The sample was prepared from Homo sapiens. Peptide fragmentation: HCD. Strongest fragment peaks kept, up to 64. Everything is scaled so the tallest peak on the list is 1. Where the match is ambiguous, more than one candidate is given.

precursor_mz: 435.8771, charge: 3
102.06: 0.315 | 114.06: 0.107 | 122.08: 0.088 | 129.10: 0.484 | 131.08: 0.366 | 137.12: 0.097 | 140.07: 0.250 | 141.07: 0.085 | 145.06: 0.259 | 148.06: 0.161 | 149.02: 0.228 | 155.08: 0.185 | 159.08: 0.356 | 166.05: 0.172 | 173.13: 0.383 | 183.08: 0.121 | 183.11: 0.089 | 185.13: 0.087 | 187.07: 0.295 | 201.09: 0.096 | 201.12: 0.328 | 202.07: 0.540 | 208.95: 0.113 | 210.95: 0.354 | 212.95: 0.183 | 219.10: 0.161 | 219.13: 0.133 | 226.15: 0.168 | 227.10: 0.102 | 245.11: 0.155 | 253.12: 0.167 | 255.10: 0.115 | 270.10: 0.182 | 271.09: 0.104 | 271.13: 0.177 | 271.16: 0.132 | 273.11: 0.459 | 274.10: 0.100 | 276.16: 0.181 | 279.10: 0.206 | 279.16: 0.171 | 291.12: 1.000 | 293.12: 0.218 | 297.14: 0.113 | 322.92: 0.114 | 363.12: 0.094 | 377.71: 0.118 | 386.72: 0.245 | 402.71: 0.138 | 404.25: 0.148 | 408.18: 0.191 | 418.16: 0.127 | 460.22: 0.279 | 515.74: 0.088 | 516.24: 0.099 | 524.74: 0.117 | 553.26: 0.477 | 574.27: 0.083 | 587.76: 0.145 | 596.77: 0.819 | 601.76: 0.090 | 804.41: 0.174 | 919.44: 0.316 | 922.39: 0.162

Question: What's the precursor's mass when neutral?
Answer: Applying (m/z − 1.00728) × 3 yields 1304.609 Da.

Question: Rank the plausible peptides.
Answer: LSGEN(deam)GDEVKKE [very strong, 99%]

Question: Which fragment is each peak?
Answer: 102.06 Imm-E, 148.06 y1, 173.13 a2, 183.11 b2-18, 201.12 b2, 274.10 internal-SGE, 276.16 y2, 402.71 y7^2, 404.25 y3, 460.22 y8^2, 515.74 b10^2, 516.24 b10^2 M+1, 524.74 y9^2, 553.26 y10^2, 587.76 y11-18^2, 596.77 y11^2, 804.41 y7, 919.44 y8

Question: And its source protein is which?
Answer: Cytochrome c oxidase assembly factor 1 homolog (COA1, Q9GZY4), residues 135 to 146.

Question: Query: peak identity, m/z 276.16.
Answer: It is y2 at m/z 276.16: the last 2 residues (KE), charge 1+.

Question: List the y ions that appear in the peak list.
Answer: y1, y2, y3, y7, y8, y9, y10 and y11.